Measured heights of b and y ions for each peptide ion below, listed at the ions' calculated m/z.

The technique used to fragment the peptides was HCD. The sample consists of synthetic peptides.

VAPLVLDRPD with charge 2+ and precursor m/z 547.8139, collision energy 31
[171.11]=7 <b2>
[231.10]=4 <y2>
[268.17]=4 <b3>
[381.25]=4 <b4>
[387.20]=5 <y3>
[462.76]=100 <y8(2+)>
[480.32]=2 <b5>
[498.28]=5 <y9(2+)>
[502.23]=11 <y4>
[615.31]=33 <y5>
[714.38]=47 <y6>
[827.46]=13 <y7>
[924.51]=13 <y8>

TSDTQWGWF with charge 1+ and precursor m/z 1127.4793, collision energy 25
[189.09]=8 <b2>
[304.11]=10 <b3>
[352.17]=23 <y2>
[405.16]=21 <b4>
[533.22]=42 <b5>
[595.27]=67 <y4>
[719.30]=88 <b6>
[723.32]=10 <y5>
[776.32]=75 <b7>
[962.40]=100 <b8>

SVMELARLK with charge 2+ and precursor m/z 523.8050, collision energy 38
[147.11]=9 <y1>
[187.11]=39 <b2>
[260.20]=4 <y2>
[300.71]=2 <y5(2+)>
[318.15]=5 <b3>
[416.30]=6 <y3>
[430.75]=8 <y7(2+)>
[447.19]=2 <b4>
[487.34]=27 <y4>
[600.42]=59 <y5>
[729.46]=70 <y6>
[787.41]=4 <b7>
[860.50]=100 <y7>
[959.57]=1 <y8>

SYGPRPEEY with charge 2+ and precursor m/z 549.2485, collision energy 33
[182.08]=25 <y1>
[251.10]=12 <b2>
[308.12]=2 <b3>
[395.69]=2 <y6(2+)>
[537.22]=3 <y4>
[561.28]=5 <b5>
[693.32]=2 <y5>
[787.37]=11 <b7>
[790.37]=18 <y6>
[847.39]=100 <y7>
[916.42]=17 <b8>
[1010.46]=2 <y8>

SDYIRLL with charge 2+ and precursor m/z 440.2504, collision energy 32
[132.10]=5 <y1>
[203.07]=24 <b2>
[245.19]=4 <y2>
[339.22]=3 <y5(2+)>
[366.13]=4 <b3>
[401.29]=41 <y3>
[514.37]=70 <y4>
[635.31]=6 <b5>
[677.43]=100 <y5>
[748.40]=2 <b6>
[792.46]=20 <y6>

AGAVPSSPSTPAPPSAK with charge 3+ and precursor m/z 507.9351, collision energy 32
[129.07]=17 <b2>
[147.11]=7 <y1>
[200.10]=81 <b3>
[218.15]=8 <y2>
[250.15]=17 <y5(2+)>
[299.17]=22 <b4>
[305.18]=5 <y3>
[334.19]=32 <y7(2+)>
[384.72]=4 <y8(2+)>
[396.22]=1 <b5>
[402.23]=8 <y4>
[476.76]=3 <y10(2+)>
[499.29]=100 <y5>
[520.27]=4 <y11(2+)>
[570.32]=12 <y6>
[612.32]=15 <y13(2+)>
[661.85]=1 <y14(2+)>
[667.38]=58 <y7>
[754.37]=2 <b9>
[768.43]=9 <y8>
[855.46]=9 <y9>
[952.51]=9 <y10>
[1039.54]=4 <y11>
[1126.57]=3 <y12>
[1223.63]=1 <y13>